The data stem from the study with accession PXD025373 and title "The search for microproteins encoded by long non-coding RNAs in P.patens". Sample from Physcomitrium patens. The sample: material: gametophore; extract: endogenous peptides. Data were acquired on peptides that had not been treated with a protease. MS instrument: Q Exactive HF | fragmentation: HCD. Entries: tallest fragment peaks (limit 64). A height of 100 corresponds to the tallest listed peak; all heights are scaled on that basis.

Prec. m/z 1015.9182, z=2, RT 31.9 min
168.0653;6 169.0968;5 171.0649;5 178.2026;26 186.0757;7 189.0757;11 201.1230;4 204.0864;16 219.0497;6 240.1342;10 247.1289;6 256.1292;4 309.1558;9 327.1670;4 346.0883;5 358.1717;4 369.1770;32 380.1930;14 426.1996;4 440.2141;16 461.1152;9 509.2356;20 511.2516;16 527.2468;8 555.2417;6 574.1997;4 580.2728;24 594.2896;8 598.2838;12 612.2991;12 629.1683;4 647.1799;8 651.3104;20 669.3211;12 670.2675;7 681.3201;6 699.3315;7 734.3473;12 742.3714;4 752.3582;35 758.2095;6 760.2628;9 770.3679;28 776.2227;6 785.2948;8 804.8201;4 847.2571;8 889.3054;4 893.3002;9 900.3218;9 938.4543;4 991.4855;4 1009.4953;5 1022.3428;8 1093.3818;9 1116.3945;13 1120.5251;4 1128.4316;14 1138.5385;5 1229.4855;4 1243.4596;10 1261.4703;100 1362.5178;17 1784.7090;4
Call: SAPAAEAATPAAEGEDDDDLD
Probability correct: 99%
PTMs: none
Elemental formula: C81H123N21O40
Protein: Translation elongation factor EF1B beta/delta subunit guanine nucleotide exchange domain-containing protein (LOC112287604, A9T0G3)
Position in protein: 94-114
Order not fixed by the main ion series: S1-P3, A5-E6, P10-A11, G14-D19, L20-D21
Annotation: 169.0968 = internal AP | 240.1342 = internal APA | 247.1289 = y2 | 256.1292 = b3 | 309.1558 = b4-H2O | 327.1670 = b4 | 346.0883 = internal DDD | 369.1770 = internal PAAE | 380.1930 = b5-H2O | 426.1996 = internal PAAEG | 440.2141 = internal PAAEA | 461.1152 = internal DDDD | 509.2356 = b6-H2O | 511.2516 = internal PAAEAA | 527.2468 = b6 | 555.2417 = internal PAAEGE | 574.1997 = y5-H2O | 580.2728 = b7-H2O | 598.2838 = b7 | 651.3104 = b8-H2O | 669.3211 = b8 | 742.3714 = a9 | 752.3582 = b9-H2O | 770.3679 = b9 | 893.3002 = y8 | 938.4543 = b11 | 991.4855 = b12-H2O | 1009.4953 = b12 | 1022.3428 = y9 | 1093.3818 = y10 | 1120.5251 = b13-H2O | 1138.5385 = b13 | 1243.4596 = y12-H2O | 1261.4703 = y12 | 1362.5178 = y13 | 1784.7090 = b19